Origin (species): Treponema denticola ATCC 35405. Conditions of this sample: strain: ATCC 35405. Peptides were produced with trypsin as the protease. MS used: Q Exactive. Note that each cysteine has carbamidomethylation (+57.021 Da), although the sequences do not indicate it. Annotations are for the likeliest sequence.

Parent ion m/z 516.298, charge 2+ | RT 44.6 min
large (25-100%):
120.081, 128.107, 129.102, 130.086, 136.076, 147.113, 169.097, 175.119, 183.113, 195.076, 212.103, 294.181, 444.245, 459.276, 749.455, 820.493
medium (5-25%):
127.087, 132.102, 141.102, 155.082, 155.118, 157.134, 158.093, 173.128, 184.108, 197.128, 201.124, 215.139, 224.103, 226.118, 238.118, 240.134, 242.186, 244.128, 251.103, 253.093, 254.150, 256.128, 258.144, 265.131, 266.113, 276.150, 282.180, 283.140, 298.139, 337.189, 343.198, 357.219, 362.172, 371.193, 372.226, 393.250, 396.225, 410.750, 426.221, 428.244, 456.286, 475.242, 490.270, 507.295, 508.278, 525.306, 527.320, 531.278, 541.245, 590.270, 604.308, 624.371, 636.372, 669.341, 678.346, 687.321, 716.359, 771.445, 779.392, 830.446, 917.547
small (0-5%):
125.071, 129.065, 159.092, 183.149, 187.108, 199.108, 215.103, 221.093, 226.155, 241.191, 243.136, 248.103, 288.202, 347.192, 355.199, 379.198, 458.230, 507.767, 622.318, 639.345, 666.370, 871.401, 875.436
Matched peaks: 147.113 is y1 +K, 294.181 is y2 +F, 393.250 is y3 +V, 508.278 is y4 +D, 636.372 is y5 +K, 749.455 is y6 +L, 820.493 is y7 +A, 410.750 is y7^2, 917.547 is y8 +P, 459.276 is y8^2, 212.103 is b2 +NP, 283.140 is b3 +A, 396.225 is b4 +L, 639.345 is b6 +KD, 129.102 is y1-H2O, 130.086 is y1-NH3, 490.270 is y4-H2O, 195.076 is b2-NH3, 265.131 is b3-H2O, 266.113 is b3-NH3, 379.198 is b4-NH3, 254.150 is b5-NH3^2, 622.318 is b6-NH3, 184.108 is a2, 507.295 is p-H2O^2, 141.102 is internal PA-CO, 169.097 is internal PA, 187.108 is internal DV-CO, 215.103 is internal DV, 242.186 is internal LK, 244.128 is internal KD, 282.180 is internal PAL, 343.198 is internal KDV, 362.172 is internal DVF, 525.306 is internal PALKD, 624.371 is internal PALKDV, 120.081 is Imm-F
ID: NPALKDVFK [very high, 99%]
Mods: none
Formula: C48H78N12O13
Explained intensity: 56%
Cleavages seen: 8 of 8
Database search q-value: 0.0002